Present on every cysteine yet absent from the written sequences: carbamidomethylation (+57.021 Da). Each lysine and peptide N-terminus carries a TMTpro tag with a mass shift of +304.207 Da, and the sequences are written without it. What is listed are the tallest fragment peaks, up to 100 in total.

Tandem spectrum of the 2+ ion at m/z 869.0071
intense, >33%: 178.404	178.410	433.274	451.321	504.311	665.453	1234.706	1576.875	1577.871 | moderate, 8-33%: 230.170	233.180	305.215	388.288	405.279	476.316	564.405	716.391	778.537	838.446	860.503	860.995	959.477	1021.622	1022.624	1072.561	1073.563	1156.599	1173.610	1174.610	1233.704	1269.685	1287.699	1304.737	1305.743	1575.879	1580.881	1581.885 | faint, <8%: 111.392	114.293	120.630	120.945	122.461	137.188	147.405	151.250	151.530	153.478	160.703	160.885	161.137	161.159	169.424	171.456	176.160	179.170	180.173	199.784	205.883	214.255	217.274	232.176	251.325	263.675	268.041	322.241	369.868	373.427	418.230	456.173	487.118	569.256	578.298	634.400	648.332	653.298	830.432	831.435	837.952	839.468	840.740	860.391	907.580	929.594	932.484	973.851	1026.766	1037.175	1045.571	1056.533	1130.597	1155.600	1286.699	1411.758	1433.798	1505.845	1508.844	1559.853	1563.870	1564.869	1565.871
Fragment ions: [(433.274, "b1"), (504.311, "b2"), (451.321, "y1"), (665.453, "y3"), (959.477, "b6"), (564.405, "y2"), (716.391, "b4"), (305.215, "tag ion"), (1233.704, "y8"), (778.537, "y4"), (1072.561, "b7"), (1022.624, "y6 M+1"), (1021.622, "y6"), (405.279, "a1"), (476.316, "a2"), (1304.737, "y9"), (1173.610, "b8"), (456.173, "internal PDNE"), (907.580, "y5"), (830.432, "b5"), (1155.600, "b8-18"), (569.256, "internal PDNEI"), (1286.699, "b9")]
Top candidate: QAPDNEITIK - 99%
Molecular formula: C64[13C]14H131N15[15N]4O24
Error: +1.8 ppm
Intensity explained: 39%
Bond coverage: 8 of 9
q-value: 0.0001
Protein match: Cell growth-regulating nucleolar protein (LYAR, Q9NX58)
Residues: 321-330
Neutral mass: 1736.000 Da
Stretches of unproven order: P3-D4

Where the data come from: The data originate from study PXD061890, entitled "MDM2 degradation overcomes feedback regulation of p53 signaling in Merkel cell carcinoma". The sample was obtained from Homo sapiens. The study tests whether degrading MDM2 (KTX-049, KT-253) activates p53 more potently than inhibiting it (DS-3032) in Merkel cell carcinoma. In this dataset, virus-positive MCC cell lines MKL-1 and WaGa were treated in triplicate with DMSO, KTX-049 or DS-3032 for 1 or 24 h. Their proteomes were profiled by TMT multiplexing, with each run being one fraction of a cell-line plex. The peptides result from digestion with trypsin. Mass spectrometer: Orbitrap Fusion Lumos. Fragmentation method: HCD.